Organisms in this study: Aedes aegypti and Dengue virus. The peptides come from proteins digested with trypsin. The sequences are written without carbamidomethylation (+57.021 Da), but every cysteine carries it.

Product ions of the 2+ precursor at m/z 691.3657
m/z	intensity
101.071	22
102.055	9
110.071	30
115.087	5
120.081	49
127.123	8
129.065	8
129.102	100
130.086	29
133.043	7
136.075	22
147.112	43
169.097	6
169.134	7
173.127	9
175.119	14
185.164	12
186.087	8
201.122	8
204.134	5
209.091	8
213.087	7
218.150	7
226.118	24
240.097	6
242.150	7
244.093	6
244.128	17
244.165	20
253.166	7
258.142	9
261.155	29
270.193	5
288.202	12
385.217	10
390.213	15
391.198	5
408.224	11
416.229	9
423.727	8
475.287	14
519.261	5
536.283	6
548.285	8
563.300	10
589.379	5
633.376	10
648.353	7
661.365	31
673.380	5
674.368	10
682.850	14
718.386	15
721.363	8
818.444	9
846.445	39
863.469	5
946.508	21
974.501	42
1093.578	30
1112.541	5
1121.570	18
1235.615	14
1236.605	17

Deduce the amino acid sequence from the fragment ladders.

A precursor at m/z 691.3657 with charge 2+ means a neutral mass of 1380.717 Da.

y ions: C-terminus first, starting mass water plus a proton (19.018):
y1 147.112: +128.094 = K
y2 261.155: +114.043 = N
y3 408.224: +147.069 = F
y4 536.283: +128.059 = Q
y6 721.363: +185.080 = a gap, perhaps A + N, or G + Q
y? 1112.541: +391.178 = a stretch that the mass alone does not identify
Difference between MH+ and the last y ion: 269.18 = a gap, perhaps L/I + R

The b series is read from the N-terminus and starts from a proton (1.007):
b2 270.193: +269.186 = a gap, perhaps L/I + R
b3 385.217: +115.024 = D
b4 548.285: +163.068 = Y
b5 661.365: +113.080 = L/I
b6 718.386: +57.021 = G
b7 846.445: +128.059 = Q
b8 974.501: +128.056 = Q
b9 1121.570: +147.069 = F
b10 1235.615: +114.045 = N
Mass difference, last b ion to MH+ minus H2O: 128.10 = K

Combined: <gap 269.186>DYLGQQFNK. These steps give only the mass of each gap. I and L are not distinguished.

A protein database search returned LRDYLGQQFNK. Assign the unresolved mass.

LR accounts for the 269.186 gap (calc. 269.185).
Calculated mass 1380.715 Da; observed 1380.717 Da.

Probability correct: 0.99
Ion assignments:
101.07  imm. Q
120.08  imm. F
129.10  y(1)-18
130.09  y(1)-17
136.08  imm. Y
147.11  y(1)
186.09  internal-GQ
244.13  y(2)-17
253.17  b(2)-17
261.16  y(2)
270.19  b(2)
385.22  b(3)
390.21  y(3)-18
391.20  y(3)-17
408.22  y(3)
423.73  b(7)(2+)
519.26  y(4)-17
536.28  y(4)
548.29  b(4)
661.37  b(5)
682.85  precursor-17(2+)
718.39  b(6)
721.36  y(6)
846.45  b(7)
946.51  a(8)
974.50  b(8)
1093.58  a(9)
1112.54  y(9)
1121.57  b(9)
1235.62  b(10)